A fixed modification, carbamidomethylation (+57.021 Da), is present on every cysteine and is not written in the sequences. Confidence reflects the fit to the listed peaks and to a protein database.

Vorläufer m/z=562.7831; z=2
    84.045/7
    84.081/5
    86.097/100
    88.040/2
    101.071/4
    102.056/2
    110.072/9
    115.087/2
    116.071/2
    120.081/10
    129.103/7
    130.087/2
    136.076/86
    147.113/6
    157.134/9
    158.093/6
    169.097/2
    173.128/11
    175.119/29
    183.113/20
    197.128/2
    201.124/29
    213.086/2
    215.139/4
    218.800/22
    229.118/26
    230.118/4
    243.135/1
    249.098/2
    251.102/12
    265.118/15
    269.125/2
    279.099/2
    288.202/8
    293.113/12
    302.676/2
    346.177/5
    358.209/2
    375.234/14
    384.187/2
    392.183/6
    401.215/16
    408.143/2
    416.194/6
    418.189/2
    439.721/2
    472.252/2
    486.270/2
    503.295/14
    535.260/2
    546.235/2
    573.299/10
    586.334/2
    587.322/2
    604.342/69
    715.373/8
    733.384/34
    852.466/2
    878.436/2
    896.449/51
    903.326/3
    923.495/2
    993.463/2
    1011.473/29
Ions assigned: 175.12: y1, 288.20: y2, 375.23: y3, 503.30: y4, 604.34: y5, 302.68: y5++, 733.38: y6, 896.45: y7, 1011.47: y8, 229.12: b2, 392.18: b3, 158.09: y1-NH3, 358.21: y3-NH3, 486.27: y4-NH3, 586.33: y5-H2O, 587.32: y5-NH3, 715.37: y6-H2O, 878.44: y7-H2O, 439.72: y7-H2O++, 993.46: y8-H2O, 201.12: a2, 251.10: internal-DY-CO, 265.12: internal-YE-CO, 279.10: internal-DY, 293.11: internal-YE, 408.14: internal-DYE, 84.05: E-H2O immonium, 86.10: L/I immonium, 88.04: D immonium, 101.07: Q immonium, 102.06: E immonium, 136.08: Y immonium
Candidates, best first: {"LDYETQSLR": 0.99}
Molecular formula: C48H77N13O18; Intensity explained: 77%; Bond coverage: 8 of 8; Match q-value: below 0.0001; Neutral mass: 1123.552 Da; Stretches of unproven order: none

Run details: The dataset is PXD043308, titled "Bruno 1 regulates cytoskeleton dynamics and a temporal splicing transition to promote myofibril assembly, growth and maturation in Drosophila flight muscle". This one is from Drosophila melanogaster. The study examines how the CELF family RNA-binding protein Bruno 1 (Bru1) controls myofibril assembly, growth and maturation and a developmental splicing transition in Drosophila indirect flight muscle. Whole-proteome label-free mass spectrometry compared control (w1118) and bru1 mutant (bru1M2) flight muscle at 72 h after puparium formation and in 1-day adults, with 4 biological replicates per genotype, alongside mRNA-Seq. Sample details: material: flight muscle. Digestion was done with trypsin. Instrument: Q Exactive HF, HCD.